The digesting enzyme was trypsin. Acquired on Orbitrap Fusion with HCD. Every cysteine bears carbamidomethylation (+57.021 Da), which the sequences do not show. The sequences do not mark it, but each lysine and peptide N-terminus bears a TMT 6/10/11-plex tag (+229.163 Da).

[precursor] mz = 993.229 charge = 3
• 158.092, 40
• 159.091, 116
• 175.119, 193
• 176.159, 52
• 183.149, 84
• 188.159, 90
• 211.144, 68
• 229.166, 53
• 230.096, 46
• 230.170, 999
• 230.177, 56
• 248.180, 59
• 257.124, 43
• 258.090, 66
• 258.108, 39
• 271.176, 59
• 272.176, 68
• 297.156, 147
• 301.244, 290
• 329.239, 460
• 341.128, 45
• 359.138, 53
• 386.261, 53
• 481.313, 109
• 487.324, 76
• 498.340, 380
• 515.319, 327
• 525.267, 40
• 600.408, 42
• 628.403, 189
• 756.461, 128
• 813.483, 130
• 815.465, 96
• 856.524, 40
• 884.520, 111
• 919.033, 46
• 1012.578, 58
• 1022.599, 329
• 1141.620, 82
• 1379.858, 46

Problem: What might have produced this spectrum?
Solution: VWLQGAQEPCTVKPAQVEPLLR
Confidence: high

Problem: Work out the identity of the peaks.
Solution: y1-NH3 158.092 | W immonium 159.091 | y1 175.119 | int PL-CO 183.149 | int PL 211.144 | int PC-CO 230.096 | cleaved tag 230.170 | int QGA 257.124 | int PC 258.090 | int QE 258.108 | y2-NH3 271.176 | int PAQ 297.156 | a1 301.244 | b1 329.239 | int PCT-H2O 341.128 | int PCT 359.138 | y4-NH3 481.313 | a2 487.324 | y4 498.340 | b2 515.319 | int PAQVE 525.267 | a3 600.408 | b3 628.403 | b4 756.461 | b5 813.483 | int PCTVK 815.465 | a6 856.524 | b6 884.520 | y14++ 919.033 | b7 1012.578 | y9 1022.599 | b8 1141.620 | y10 1379.858

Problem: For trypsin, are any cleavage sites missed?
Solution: Missed sites: 0.

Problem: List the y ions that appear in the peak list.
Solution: y1, y4, y9, y10 and y14.